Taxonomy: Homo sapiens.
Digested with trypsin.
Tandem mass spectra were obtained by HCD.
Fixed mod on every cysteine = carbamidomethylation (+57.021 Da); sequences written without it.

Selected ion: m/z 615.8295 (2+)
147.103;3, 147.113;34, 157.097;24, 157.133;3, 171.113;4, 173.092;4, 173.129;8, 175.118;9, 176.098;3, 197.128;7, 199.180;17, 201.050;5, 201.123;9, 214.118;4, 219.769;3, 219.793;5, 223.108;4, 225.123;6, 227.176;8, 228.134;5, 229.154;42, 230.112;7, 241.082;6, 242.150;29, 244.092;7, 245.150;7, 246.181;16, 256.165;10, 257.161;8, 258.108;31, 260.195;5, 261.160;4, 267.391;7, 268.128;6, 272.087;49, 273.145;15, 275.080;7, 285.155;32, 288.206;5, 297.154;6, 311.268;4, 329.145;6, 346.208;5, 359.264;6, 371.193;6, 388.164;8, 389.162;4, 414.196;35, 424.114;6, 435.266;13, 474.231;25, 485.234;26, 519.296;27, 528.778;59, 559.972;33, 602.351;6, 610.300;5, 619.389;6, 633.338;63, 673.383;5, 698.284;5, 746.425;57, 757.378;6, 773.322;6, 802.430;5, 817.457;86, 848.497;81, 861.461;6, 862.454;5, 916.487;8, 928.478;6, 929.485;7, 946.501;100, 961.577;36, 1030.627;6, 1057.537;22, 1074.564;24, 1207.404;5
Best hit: [Carbamyl]-IQEALNCLVK
Match confidence: 0.99
Other possibilities: none close
Modified residues: carbamylation on the N-terminus | Theoretical neutral mass: 1229.6438 Da | Precursor mass error: +0.5 ppm | Intensity explained: 57% | Bonds covered: 9 of 9 | Protein match: DNA excision repair protein ERCC-6-like (ERCC6L, Q2NKX8) | Protein's organism: Homo sapiens
Fragment assignments:
y1 147.113
y2 246.181
y3 359.264
y4 519.296
y5 633.338
y6 746.425
y7 817.457
y8 946.501
y9 1074.564
b1 157.097
b2 285.155
b3 414.196
b4 485.234
y2-NH3 229.154
y8-NH3 929.485
y9-NH3 1057.537
y9-H2O++ 528.778
b2-NH3 268.128
a2 257.161
int. LN 228.134
int. QE-CO 230.112
int. QE 258.108
int. NC 275.080
int. QEA 329.145
int. LNC 388.164